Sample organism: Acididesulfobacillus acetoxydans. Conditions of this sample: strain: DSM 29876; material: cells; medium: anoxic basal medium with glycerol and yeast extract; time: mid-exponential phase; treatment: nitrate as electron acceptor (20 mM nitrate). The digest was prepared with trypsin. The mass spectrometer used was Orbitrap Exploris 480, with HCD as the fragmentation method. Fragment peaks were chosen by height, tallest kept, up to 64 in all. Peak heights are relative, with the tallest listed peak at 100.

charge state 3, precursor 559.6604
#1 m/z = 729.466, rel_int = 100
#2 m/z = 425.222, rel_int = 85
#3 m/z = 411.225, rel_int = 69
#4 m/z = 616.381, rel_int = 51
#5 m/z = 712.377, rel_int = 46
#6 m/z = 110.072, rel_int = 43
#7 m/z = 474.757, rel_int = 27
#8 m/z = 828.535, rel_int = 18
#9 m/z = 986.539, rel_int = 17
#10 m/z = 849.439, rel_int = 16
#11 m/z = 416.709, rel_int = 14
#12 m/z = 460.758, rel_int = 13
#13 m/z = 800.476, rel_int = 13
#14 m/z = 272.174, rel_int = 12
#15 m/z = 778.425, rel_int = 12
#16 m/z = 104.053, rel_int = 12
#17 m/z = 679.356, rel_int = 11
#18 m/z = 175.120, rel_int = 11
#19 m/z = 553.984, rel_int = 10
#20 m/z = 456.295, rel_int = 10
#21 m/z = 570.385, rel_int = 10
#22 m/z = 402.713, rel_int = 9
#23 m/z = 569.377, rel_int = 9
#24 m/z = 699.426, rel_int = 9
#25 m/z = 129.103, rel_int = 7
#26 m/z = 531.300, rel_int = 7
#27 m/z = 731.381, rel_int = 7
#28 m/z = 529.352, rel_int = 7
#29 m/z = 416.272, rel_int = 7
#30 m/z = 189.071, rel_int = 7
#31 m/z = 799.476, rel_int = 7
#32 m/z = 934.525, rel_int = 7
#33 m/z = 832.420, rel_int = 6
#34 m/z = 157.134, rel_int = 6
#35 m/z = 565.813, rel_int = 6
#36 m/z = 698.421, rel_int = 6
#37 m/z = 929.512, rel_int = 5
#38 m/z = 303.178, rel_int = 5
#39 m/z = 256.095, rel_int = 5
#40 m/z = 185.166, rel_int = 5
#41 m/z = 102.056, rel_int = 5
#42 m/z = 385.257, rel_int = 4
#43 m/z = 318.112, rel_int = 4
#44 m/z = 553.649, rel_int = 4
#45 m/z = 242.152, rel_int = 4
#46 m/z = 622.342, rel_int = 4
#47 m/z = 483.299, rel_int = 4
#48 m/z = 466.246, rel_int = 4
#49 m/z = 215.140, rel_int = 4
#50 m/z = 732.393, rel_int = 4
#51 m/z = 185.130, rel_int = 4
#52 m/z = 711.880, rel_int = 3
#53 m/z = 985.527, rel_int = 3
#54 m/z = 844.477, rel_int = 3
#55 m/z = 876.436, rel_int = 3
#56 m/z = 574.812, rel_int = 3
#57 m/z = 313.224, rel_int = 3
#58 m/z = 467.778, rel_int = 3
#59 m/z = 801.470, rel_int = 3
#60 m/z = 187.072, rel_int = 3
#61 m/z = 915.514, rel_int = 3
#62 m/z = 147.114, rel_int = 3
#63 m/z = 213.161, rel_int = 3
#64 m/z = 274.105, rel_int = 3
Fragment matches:
175.120 → y(1)
303.178 → y(3)
529.352 → y(5)
616.381 → y(6)
729.466 → y(7)
828.535 → y(8)
483.299 → y(9)++
185.130 → b(2)
712.377 → b(7)
849.439 → b(8)
425.222 → b(8)++
474.757 → b(9)++
531.300 → b(10)++
574.812 → b(11)++
416.709 → b(8)-NH3++
466.246 → b(9)-NH3++
565.813 → b(11)-H2O++
157.134 → a(2)
553.984 → p-NH3+++
185.166 → internal VI-CO
213.161 → internal VI
242.152 → internal LGA
102.056 → E immonium
110.072 → H immonium
Peptide: ALREAGNHVISILGAR
Match probability: 99%
Calculated monoisotopic mass: 1675.9482 Da | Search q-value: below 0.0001 | Protein: Cytochrome-c3 hydrogenase, gamma subunit (DEACI_2508, A0A8S0WPS0) | Position in protein: 121-136 | Species: Acididesulfobacillus acetoxydans | Neutral mass: 1675.959 Da | Order not shown by the fragments: A1-L2, R3-N7, G14-A15
Apparently also in the isolation window: MGETELAIPR/2 at m/z 558.79, with b(2) 189.071, y(2) 272.174, b(3) 318.112, y(3) 385.257, y(4) 456.295, y(5) 569.377, y(6) 698.421, y(7) 799.476